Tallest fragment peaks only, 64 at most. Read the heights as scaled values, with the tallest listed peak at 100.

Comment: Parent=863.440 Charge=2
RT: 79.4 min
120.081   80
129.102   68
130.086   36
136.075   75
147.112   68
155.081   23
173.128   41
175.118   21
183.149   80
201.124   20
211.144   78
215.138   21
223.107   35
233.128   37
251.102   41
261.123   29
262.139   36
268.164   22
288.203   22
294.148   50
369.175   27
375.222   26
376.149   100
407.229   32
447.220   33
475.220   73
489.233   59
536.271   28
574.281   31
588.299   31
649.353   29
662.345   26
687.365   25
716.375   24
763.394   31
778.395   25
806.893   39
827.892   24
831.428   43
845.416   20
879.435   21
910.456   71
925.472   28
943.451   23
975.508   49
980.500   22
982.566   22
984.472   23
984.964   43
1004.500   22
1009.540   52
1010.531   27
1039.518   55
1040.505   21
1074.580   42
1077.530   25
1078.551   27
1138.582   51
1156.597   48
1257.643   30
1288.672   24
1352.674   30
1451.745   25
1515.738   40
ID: LPYDVVNFEIELM(+15.99)K, secure
Modified residues: oxidation on M13 | Elemental formula: C80H124N16O24S | Monoisotopic mass: 1724.8695 Da | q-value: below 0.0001 | Protein: Dihydropyrimidine dehydrogenase [NADP(+)] (DPYD, Q28007)
Fragment ions: 147.112 is y(1), 294.148 is y(2), 407.229 is y(3), 536.271 is y(4), 649.353 is y(5), 778.395 is y(6), 925.472 is y(7), 1039.518 is y(8), 1138.582 is y(9), 1352.674 is y(11), 1515.738 is y(12), 806.893 is y(13)^2, 211.144 is b(2), 489.233 is b(4), 588.299 is b(5), 687.365 is b(6), 1077.530 is b(9), 129.102 is y(1)-H2O, 130.086 is y(1)-NH3, 975.508 is y(8)-CH4SO, 1074.580 is y(9)-CH4SO, 1288.672 is y(11)-CH4SO, 1451.745 is y(12)-CH4SO, 183.149 is a(2), 376.149 is internal-PYD, 475.220 is internal-PYDV, 120.081 is imm. F, 136.075 is imm. Y
Probable co-eluting peptide: SIGPLTFVFTGTGNVSK, charge 2, m/z 862.96; its peaks: 201.124 is b(2), 662.345 is y(7), 763.394 is y(8), 910.456 is y(9), 1156.597 is y(11), 1257.643 is y(12)

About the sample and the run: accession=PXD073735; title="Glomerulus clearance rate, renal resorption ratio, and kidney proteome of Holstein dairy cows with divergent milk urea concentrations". Species: Bos taurus. Sample details: strain: German Holstein; material: kidney cortex and medulla; medium: total mixed ration, 15% crude protein. Digestion enzyme: trypsin. Instrument | Q Exactive HF.